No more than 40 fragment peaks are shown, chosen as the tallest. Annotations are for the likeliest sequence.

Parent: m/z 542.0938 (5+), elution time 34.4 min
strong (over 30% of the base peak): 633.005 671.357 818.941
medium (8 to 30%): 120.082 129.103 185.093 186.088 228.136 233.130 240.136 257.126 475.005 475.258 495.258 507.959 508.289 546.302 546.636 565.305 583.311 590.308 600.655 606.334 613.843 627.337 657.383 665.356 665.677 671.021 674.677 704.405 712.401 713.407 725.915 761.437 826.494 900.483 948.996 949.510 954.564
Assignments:
657.383 → y11++
725.915 → y12++ +H
761.437 → y13++ +A
507.959 → y13+++
818.941 → y14++ +D
546.302 → y14+++
900.483 → y15++ +Y
600.655 → y15+++
948.996 → y16++ +P
633.005 → y16+++
671.021 → y17+++ +N
583.311 → b6+
129.103 → y1-H2O+
565.305 → b6-H2O+
185.093 → int PS
228.136 → int IN
508.289 → y13+++ iso1
546.636 → y14+++ iso1
671.357 → y17+++ iso1
Peptide: EGVPSIINPYDAHALEEAIRLRDK
How sure: 90%
Not ruled out: nothing close
Theoretical neutral mass: 2705.4137 Da; Explained intensity: 58%; Cleavages seen: 8 of 23; Taxon: Acididesulfobacillus acetoxydans; Neutral mass: 2705.433 Da; Order not shown by the fragments: E1-I6, A14-K24

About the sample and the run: organism=Acididesulfobacillus acetoxydans. Experimental condition: strain: DSM 29876; material: cells; medium: anoxic basal medium with glycerol and yeast extract; time: mid-exponential phase; treatment: sulfate as electron acceptor (20 mM sulfate). The enzyme used for digestion was trypsin. Data were collected with HCD fragmentation on Orbitrap Exploris 480.